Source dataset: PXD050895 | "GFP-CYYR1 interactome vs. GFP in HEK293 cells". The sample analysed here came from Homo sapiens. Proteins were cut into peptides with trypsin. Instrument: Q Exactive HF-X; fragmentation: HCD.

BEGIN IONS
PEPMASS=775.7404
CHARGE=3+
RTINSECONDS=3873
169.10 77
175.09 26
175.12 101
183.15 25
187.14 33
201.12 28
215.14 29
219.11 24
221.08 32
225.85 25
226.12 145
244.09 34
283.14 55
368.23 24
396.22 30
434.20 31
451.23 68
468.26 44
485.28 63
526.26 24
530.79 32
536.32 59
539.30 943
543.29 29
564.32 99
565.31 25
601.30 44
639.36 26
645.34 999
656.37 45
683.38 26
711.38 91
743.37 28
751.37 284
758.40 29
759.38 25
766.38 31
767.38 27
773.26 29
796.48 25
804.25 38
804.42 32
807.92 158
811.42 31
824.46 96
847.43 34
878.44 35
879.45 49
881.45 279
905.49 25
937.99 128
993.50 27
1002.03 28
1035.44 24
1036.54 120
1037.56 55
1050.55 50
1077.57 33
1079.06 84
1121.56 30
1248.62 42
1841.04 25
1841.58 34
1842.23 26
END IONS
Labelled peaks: 169.10 b(2), 175.12 y(1), 226.12 b(3), 283.14 GPQ internal, 396.22 GPQL internal, 434.20 b(5)-NH3, 451.23 b(5), 468.26 y(5)-NH3, 485.28 y(5), 530.79 y(11)-NH3^2, 536.32 a(6), 539.30 y(11)^2, 564.32 b(6), 565.31 y(6)-NH3, 639.36 y(7), 645.34 y(13)^2, 683.38 a(7), 711.38 b(7), 751.37 y(15)^2, 807.92 y(16)^2, 824.46 b(8), 881.45 y(17)^2, 937.99 y(18)^2, 993.50 y(19)-NH3^2, 1002.03 y(19)^2, 1036.54 b(10), 1050.55 y(20)^2, 1077.57 y(11), 1079.06 y(21)^2, 1248.62 b(12)
Hits:
* PAGPQLFLPDPDPQRGGPGPGVR [99%]
Elemental formula: C104H161N31O30
Monoisotopic mass: 2324.2026 Da
Backbone bonds with an ion: 12 of 22
Order taken from the database: P1-A2, P9-D10, P11-D12, P13-G16, G17-P18, G19-V22